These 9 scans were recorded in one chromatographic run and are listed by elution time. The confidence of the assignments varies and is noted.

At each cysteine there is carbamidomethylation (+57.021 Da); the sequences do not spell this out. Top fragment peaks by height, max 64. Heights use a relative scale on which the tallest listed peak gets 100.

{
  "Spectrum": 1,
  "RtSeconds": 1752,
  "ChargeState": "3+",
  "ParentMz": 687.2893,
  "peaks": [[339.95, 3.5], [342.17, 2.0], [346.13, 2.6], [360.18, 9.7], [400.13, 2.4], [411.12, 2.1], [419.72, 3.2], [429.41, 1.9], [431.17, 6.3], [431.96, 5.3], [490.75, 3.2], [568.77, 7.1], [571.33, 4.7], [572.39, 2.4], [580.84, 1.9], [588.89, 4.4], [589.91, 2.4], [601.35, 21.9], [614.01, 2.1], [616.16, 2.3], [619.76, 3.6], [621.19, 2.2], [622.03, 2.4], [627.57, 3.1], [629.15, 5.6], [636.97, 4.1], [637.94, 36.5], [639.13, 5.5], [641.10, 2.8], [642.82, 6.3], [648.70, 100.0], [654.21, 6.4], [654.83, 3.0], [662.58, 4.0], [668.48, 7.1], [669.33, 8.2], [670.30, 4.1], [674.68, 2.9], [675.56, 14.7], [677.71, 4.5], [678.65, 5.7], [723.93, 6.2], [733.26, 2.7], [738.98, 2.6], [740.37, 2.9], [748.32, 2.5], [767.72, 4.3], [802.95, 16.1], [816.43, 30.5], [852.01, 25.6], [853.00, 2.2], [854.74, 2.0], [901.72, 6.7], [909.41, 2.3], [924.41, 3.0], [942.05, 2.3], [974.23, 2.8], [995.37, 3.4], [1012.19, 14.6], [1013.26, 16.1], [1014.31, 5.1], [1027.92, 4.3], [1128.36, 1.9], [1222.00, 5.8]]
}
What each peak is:
490.75  y9++
601.35  y16+++
654.21  y5+
668.48  y12++
740.37  y7-H3PO4+
802.95  y15-H3PO4++
816.43  y14++
852.01  y15++
909.41  y8+
Call: EEVAS(ph)EPEEAASPTT(ph)PKK [toss-up, 45%] or EEVAS(ph)EPEEAAS(ph)PTTPKK [toss-up, 45%] or EEVAS(ph)EPEEAASPT(ph)TPKK [long shot, 10%]

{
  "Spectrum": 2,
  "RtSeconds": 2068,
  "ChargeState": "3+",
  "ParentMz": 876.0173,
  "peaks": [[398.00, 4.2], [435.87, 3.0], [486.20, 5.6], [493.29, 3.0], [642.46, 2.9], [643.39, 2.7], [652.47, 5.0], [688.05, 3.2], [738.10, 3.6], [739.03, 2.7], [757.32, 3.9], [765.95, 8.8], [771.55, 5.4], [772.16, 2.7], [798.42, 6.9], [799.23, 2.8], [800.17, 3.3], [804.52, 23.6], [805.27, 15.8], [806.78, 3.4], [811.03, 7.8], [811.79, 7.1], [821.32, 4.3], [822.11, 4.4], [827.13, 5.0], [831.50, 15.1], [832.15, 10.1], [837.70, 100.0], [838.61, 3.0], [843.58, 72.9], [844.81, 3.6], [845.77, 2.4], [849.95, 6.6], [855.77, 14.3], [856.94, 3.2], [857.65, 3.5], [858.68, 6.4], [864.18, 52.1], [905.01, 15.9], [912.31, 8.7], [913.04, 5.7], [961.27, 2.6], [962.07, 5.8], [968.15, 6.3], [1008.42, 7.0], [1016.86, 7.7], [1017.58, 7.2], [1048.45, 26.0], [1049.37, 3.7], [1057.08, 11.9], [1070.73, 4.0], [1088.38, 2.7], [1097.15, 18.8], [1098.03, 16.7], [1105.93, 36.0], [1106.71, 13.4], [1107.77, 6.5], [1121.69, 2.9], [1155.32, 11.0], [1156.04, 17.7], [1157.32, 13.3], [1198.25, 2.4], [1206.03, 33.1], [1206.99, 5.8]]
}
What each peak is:
486.20  y5+
642.46  y6+
757.32  y7+
804.52  y21+++
843.58  parent-H3PO4+++
855.77  y16-H3PO4++
905.01  y16++
912.31  y17-H3PO4++
1057.08  y19-H3PO4++
1097.15  y19-H2O++
1105.93  y19++
1155.32  y20++
1157.32  y21-H3PO4++
1206.03  y21++
Call: NTTVCEIS(ph)S(ph)GDETSDIDRPGGQK [toss-up, 50%] or NTTVCEIS(ph)SGDETS(ph)DIDRPGGQK [long shot, 30%] or NTTVCEIS(ph)SGDET(ph)SDIDRPGGQK [long shot, 15%]

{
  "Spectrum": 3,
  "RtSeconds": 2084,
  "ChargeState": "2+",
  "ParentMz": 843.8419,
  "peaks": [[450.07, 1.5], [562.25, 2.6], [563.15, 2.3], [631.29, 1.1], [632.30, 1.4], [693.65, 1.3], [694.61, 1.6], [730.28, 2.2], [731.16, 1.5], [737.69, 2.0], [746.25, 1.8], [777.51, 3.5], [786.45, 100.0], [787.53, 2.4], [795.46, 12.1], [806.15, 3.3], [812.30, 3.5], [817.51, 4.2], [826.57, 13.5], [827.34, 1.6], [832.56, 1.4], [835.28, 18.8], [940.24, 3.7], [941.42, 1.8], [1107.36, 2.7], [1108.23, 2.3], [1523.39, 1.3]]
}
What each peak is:
450.07  y4+
562.25  b6-H2O+
632.30  y6-H3PO4+
746.25  b8-H3PO4+
1523.39  b14-NH3+
Call: EGNHAAS(ph)PLS(ph)LSSEK [toss-up, 40%] or EGNHAAS(ph)PLSLSS(ph)EK [long shot, 30%] or EGNHAAS(ph)PLSLS(ph)SEK [long shot, 25%]

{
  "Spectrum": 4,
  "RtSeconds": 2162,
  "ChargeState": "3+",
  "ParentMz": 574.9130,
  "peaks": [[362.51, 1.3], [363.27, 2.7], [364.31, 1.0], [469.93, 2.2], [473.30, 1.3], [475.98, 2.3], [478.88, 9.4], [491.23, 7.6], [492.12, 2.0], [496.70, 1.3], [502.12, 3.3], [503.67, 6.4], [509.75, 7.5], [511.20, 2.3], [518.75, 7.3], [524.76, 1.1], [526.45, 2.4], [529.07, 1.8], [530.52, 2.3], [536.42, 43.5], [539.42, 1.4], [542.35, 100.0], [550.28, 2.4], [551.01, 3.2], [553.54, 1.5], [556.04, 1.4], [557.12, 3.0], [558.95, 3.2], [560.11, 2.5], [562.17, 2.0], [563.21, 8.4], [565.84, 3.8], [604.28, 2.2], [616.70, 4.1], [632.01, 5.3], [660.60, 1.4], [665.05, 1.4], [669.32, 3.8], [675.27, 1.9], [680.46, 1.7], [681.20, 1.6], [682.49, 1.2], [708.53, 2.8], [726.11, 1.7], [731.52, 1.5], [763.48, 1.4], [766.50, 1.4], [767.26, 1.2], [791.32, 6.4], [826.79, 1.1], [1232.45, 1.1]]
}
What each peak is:
363.27  y3+
469.93  y9-H2O++
475.98  b8-H3PO4++
478.88  y9++
491.23  y4+
492.12  y4+ isotope
502.12  b4-H3PO4+
511.20  b9-H3PO4++
542.35  parent-H3PO4+++
562.17  y10++
604.28  y5+
616.70  b10++
632.01  b11-H3PO4++
669.32  b5-H3PO4+
Call: RFS(ph)ES(ph)PPSALQTSR [very likely, 85%] or RFS(ph)ESPPS(ph)ALQTSR [long shot, 5%] or RFSES(ph)PPS(ph)ALQTSR [long shot, 5%]
Share of listed intensity explained: 52% | Bonds covered: 5 of 13 | Residues the ladder does not order: R1-E4, P6-A9, T12-R14

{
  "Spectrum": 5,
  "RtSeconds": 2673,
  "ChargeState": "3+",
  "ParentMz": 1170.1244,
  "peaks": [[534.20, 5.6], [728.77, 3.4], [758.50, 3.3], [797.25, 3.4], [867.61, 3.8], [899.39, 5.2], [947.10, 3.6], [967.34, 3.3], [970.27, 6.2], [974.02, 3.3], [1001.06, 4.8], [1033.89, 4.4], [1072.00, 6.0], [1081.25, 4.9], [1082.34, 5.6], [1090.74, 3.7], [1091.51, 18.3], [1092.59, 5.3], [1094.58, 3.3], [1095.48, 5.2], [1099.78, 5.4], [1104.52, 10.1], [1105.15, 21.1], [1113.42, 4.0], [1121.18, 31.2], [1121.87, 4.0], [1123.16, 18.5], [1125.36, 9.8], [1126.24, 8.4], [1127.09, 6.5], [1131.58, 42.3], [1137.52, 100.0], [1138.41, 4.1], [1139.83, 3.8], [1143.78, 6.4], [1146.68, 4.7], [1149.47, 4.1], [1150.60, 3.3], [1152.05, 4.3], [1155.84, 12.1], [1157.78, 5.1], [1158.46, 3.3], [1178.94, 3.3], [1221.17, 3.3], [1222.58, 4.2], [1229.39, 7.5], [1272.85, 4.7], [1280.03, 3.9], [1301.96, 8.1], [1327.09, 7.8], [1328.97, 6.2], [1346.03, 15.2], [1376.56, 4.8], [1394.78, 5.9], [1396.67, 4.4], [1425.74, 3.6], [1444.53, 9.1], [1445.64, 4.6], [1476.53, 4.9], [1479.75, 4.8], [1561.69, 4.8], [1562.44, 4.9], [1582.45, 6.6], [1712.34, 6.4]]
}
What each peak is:
797.25  y7+
1091.51  b21++
1104.52  y20-H2O++
1125.36  b10+
1126.24  b10+ isotope
1131.58  y9+ or b22-NH3++
1137.52  parent-H3PO4+++
1229.39  y11-H3PO4+
1280.03  y24-H3PO4++
1328.97  y24++
1346.03  y25-H3PO4++
1394.78  y25++
Call: SCSGEVTMLCSAGAGDKPEEDPVS(ph)S(ph)EESTGFK [long shot, 25%] or SCSGEVTMLCSAGAGDKPEEDPVSS(ph)EES(ph)TGFK [long shot, 20%] or SCSGEVTMLCSAGAGDKPEEDPVS(ph)SEES(ph)TGFK [long shot, 20%] or SCSGEVTMLCSAGAGDKPEEDPVSS(ph)EEST(ph)GFK [long shot, 10%] or none of these [long shot, 25%]

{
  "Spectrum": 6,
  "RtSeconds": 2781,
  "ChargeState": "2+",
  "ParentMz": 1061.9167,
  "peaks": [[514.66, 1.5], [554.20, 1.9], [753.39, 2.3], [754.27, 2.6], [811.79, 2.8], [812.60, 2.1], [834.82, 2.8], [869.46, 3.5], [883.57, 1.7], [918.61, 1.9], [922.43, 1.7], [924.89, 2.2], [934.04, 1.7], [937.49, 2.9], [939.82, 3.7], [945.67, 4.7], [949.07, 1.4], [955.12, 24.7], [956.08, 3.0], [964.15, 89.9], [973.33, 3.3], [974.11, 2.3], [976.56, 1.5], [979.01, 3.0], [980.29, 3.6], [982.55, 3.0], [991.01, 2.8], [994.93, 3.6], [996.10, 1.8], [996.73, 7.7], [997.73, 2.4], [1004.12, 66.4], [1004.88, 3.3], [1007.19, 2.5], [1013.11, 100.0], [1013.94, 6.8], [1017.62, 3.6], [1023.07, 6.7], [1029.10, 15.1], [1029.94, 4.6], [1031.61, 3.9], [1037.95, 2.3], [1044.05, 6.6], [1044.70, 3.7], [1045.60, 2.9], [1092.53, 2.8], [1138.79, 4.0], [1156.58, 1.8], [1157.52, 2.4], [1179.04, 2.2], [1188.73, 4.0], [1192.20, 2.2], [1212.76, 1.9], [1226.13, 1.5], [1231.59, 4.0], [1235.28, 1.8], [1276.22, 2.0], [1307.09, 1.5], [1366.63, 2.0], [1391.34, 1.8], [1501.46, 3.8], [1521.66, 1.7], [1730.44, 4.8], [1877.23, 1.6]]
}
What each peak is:
834.82  y13++
1013.11  parent-H3PO4++
1192.20  b10-H2O+
1730.44  b14+
Call: ASES(ph)S(ph)SEEKDDYEIFVK [toss-up, 50%] or ASES(ph)SS(ph)EEKDDYEIFVK [long shot, 25%] or AS(ph)ESS(ph)SEEKDDYEIFVK [long shot, 5%] or none of these [long shot, 20%]

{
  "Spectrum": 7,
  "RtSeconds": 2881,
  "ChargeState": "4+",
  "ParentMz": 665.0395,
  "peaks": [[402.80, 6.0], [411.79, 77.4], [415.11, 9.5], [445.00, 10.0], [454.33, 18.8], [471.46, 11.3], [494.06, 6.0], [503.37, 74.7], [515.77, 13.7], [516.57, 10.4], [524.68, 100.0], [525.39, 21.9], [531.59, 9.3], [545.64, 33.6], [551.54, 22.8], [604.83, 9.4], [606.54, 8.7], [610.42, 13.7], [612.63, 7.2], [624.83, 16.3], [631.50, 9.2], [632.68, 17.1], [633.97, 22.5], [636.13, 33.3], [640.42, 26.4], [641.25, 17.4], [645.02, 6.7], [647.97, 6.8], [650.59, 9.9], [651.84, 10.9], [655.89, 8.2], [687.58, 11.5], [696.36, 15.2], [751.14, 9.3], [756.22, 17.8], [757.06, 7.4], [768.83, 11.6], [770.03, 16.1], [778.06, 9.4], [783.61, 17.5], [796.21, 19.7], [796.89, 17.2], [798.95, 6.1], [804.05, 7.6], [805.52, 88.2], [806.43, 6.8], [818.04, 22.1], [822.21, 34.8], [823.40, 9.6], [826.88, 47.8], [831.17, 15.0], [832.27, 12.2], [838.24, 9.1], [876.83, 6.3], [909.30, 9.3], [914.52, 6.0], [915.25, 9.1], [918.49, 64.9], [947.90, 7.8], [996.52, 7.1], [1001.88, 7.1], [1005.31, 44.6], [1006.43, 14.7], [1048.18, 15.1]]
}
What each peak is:
411.79  y8++
471.46  y5+
503.37  b9++
524.68  y10++
633.97  y12++
696.36  b13++
778.06  y16-H3PO4++ or y15++
805.52  b15++
822.21  y8+
823.40  y8+ isotope
826.88  y16++
918.49  b17++
1005.31  b9+
1006.43  b9+ isotope
Call: SRSPVDS(ph)PVPASMFAPEPSS(ph)PGAAR [toss-up, 50%] or SRS(ph)PVDSPVPASMFAPEPSS(ph)PGAAR [long shot, 25%] or SRSPVDS(ph)PVPASMFAPEPS(ph)SPGAAR [long shot, 5%] or none of these [long shot, 20%]

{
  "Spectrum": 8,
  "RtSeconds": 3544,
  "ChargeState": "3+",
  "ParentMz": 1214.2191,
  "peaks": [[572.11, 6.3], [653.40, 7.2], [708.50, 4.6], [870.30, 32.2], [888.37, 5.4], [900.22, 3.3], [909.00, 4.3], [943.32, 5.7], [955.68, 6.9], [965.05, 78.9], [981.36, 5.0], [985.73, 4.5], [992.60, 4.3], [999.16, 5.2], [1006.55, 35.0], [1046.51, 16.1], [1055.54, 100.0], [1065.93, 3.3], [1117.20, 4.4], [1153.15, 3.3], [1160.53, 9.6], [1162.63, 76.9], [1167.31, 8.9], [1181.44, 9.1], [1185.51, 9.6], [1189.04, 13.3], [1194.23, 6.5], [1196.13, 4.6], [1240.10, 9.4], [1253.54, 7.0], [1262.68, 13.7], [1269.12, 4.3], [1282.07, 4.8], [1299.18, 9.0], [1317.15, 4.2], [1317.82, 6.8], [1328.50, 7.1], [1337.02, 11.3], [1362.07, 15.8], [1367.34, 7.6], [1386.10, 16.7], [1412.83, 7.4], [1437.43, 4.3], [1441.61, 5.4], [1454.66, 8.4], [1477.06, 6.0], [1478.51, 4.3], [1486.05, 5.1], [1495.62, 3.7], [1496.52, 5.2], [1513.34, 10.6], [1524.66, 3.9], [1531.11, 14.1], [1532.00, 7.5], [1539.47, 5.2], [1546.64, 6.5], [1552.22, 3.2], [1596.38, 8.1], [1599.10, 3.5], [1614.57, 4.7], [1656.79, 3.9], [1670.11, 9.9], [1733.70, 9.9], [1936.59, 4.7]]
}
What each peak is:
870.30  y7+
900.22  b7-H2O+
965.05  y16++
1006.55  y17-H3PO4++
1046.51  y17-H2O++
1055.54  y17++
1117.20  b9+
1162.63  y19++
1181.44  parent-H3PO4+++
1185.51  y10+
1253.54  y21-H2O++
1262.68  y21++
1328.50  b22++
1337.02  b23-H3PO4++
1362.07  y23++
1386.10  b23++
1412.83  y24++
1437.43  y25-H3PO4++
1486.05  y25++
1546.64  b26-H2O++
1614.57  b14-H3PO4+
1656.79  y28-H2O++
1670.11  b28++
1733.70  b29++
Call: YFDDEFTAQSITIT(ph)PPDRYDSLDPLELDQR [very likely, 90%]
Share of listed intensity explained: 66% | Bonds covered: 12 of 29 | Residues the ladder does not order: Y1-E5, A8-Q9, S10-I11, T12-I13, P15-D20, S21-L22, P24-D28

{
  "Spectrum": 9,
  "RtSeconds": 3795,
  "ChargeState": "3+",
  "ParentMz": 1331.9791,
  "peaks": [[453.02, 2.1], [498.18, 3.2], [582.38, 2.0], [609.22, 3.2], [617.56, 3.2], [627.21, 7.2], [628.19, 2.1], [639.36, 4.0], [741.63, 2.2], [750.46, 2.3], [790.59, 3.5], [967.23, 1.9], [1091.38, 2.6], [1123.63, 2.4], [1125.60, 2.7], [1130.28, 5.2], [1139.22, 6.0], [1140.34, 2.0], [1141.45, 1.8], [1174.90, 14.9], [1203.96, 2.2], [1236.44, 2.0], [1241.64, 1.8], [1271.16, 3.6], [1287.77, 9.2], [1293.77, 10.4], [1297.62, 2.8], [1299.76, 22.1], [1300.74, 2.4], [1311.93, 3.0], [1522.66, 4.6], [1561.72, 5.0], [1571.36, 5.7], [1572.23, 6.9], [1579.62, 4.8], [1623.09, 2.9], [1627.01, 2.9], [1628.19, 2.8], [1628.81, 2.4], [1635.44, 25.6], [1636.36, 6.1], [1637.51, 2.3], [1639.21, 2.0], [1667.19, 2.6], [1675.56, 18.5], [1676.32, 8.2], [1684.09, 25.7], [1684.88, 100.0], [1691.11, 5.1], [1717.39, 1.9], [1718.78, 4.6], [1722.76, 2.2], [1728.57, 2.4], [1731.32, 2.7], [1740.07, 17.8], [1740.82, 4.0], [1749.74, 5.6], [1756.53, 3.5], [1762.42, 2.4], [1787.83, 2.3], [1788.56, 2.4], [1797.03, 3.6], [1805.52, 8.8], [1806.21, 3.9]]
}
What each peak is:
498.18  b5+
609.22  b6-H2O+
627.21  b6+
628.19  b6+ isotope
741.63  y14-H3PO4++
750.46  y6+
790.59  y14++
1125.60  y22-H3PO4++
1139.22  y21++
1174.90  y22++
1287.77  y24++
1293.77  a12+
1299.76  parent-H3PO4+++
1561.72  y14-H2O+
1571.36  y29++
1579.62  y14+
1623.09  b31++
1628.81  b15-H2O+
1635.44  y31-H3PO4++
1675.56  y31-H2O++
1684.09  y31++
1740.07  y32-H2O++
1756.53  y33-H3PO4++
1762.42  b34-H3PO4++
1805.52  y33++
Call: SPAELEPEPELEVLLAPVEEAGDADEGTVTRPLS(ph)PTR [likely, 80%] or SPAELEPEPELEVLLAPVEEAGDADEGTVTRPLSPT(ph)R [long shot, 5%] or none of these [long shot, 15%]

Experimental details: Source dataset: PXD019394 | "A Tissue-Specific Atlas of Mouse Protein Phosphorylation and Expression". Material from Mus musculus was analysed. Conditions of this sample: run type: fraction series; material: testis; extract: phosphopeptides, SCX-IMAC enrichment; fraction: 5. Proteolysis was carried out with trypsin. Setup: LTQ Orbitrap, CID. Fragments were measured at unit resolution, so match them within 0.5 m/z.